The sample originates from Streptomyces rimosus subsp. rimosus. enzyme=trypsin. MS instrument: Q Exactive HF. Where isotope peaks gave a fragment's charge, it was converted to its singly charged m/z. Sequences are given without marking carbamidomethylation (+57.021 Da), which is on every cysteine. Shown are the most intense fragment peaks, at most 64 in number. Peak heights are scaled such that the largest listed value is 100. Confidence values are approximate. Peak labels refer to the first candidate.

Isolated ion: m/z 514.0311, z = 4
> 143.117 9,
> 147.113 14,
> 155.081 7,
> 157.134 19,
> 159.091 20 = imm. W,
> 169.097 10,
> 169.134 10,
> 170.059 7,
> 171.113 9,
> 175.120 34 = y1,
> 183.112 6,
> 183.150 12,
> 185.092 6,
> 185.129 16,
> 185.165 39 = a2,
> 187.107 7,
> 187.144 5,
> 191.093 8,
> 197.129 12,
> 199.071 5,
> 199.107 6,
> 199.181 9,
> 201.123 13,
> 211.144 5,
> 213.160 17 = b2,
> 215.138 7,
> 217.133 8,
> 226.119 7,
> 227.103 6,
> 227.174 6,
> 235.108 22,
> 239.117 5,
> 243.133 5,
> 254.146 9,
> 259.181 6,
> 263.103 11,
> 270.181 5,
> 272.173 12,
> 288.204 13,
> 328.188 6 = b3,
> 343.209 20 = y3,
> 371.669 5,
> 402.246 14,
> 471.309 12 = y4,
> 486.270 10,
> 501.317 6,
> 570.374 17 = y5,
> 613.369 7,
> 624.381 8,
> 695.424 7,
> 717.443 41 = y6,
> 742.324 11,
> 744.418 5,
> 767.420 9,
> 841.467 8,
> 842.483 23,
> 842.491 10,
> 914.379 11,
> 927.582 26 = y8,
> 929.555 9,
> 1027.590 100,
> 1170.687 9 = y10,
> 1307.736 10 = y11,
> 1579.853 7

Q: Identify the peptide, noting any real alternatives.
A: IVDFAAEHGWPIFVKPAR
ID confidence: secure, 99%

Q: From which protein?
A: D-alanine--D-alanine ligase (ddl, A0ABY3YZ19), residues 192 to 209.

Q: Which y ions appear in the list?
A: y1, y3, y4, y5, y6, y8, y10 and y11.

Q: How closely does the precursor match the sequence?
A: Error +0.4 ppm vs. calculated m/z 514.0309.